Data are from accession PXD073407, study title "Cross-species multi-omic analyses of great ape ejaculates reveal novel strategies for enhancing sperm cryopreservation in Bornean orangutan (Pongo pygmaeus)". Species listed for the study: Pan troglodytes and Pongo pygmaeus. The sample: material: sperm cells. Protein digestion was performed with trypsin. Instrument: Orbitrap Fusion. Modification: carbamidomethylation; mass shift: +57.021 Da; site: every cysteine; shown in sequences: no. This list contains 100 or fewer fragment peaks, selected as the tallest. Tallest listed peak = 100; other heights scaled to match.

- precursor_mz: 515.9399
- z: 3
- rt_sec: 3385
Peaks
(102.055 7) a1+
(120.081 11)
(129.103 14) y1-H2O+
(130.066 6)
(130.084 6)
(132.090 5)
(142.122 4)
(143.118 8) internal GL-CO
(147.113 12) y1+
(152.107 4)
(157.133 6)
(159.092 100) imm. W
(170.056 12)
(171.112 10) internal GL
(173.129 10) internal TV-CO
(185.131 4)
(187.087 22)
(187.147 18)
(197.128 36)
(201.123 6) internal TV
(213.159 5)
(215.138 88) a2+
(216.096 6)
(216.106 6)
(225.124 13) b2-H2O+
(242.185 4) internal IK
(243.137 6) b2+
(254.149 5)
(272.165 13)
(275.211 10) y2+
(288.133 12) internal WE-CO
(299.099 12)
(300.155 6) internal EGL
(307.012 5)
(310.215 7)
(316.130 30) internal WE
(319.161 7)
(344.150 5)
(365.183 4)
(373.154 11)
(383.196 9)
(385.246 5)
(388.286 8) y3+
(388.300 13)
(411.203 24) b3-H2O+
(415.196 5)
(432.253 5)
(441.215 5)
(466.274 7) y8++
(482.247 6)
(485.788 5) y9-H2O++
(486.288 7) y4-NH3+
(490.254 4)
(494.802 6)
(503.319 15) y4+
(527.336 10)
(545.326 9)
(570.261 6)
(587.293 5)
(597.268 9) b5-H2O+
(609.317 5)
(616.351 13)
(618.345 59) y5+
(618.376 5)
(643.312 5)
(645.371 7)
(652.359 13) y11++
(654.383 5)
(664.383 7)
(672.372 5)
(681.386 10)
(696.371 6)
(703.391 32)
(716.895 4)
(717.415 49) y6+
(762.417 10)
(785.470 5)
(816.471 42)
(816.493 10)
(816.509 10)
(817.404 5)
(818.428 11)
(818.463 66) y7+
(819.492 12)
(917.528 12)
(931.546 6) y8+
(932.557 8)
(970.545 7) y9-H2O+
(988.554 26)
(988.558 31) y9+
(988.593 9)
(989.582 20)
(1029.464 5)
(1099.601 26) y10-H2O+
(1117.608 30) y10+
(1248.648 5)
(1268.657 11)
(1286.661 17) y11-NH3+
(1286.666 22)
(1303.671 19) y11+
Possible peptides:
1) ELWEGLTVDDIKK - 0.99
PTMs: none
Monoisotopic mass: 1544.8086 Da
Error: -6.9 ppm
Bonds covered: 11 of 12
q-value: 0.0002
Order not fixed by the main ion series: E1-L2